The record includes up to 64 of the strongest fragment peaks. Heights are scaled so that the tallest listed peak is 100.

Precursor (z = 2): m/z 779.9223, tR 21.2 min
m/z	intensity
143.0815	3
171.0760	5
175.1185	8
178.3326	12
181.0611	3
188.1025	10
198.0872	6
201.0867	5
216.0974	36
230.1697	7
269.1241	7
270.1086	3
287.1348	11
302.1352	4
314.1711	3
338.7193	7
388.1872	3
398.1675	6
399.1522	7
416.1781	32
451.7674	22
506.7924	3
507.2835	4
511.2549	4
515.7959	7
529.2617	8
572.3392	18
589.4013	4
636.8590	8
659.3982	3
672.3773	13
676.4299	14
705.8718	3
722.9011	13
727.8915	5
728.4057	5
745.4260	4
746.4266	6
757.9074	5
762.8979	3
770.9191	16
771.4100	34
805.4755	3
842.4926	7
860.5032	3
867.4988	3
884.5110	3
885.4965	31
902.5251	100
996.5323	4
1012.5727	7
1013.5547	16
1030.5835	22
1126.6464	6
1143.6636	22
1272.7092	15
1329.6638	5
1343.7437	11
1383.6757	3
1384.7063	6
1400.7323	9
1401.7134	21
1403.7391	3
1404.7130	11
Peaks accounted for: 175.12 [y1], 188.10 [a2], 198.09 [b2-H2O], 201.09 [internal AE], 216.10 [b2], 230.17 [tag ion], 269.12 [b3-H2O], 270.11 [b3-NH3], 287.13 [b3], 302.14 [internal TAE], 314.17 [internal AEL], 398.17 [b4-H2O], 399.15 [b4-NH3], 416.18 [b4], 451.77 [y6^2], 506.79 [y7-H2O^2], 507.28 [y7-NH3^2], 511.25 [b5-H2O], 515.80 [y7^2], 529.26 [b5], 572.34 [y8^2], 589.40 [y3], 636.86 [y9^2], 659.40 [y4-NH3], 672.38 [y10^2], 676.43 [y4], 722.90 [y11^2], 770.92 [parent-H2O^2], 771.41 [parent-NH3^2], 805.48 [y5], 884.51 [y6-H2O], 885.50 [y6-NH3], 902.53 [y6], 1012.57 [y7-H2O], 1013.55 [y7-NH3], 1030.58 [y7], 1126.65 [y8-NH3], 1143.66 [y8], 1272.71 [y9], 1343.74 [y10]
Candidate peptides: {"NTAELQPESGK[+229.1629]R": 0.99}
Elemental formula: C62[13C]4H112N19[15N]O23
Theoretical neutral mass: 1557.8314 Da
Bond coverage: 10 of 11
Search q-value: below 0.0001
Species: Homo sapiens
Observed mass: 1557.830 Da
Residues whose order the peaks leave open: G10-K11

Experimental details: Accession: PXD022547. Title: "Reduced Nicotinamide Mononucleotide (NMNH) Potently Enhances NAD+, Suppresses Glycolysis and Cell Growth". The biological material was derived from Homo sapiens. Conditions of this sample: material: cultured cells. The proteins had been digested by trypsin. Fragmentation was carried out by HCD, with Orbitrap Fusion Lumos as the instrument.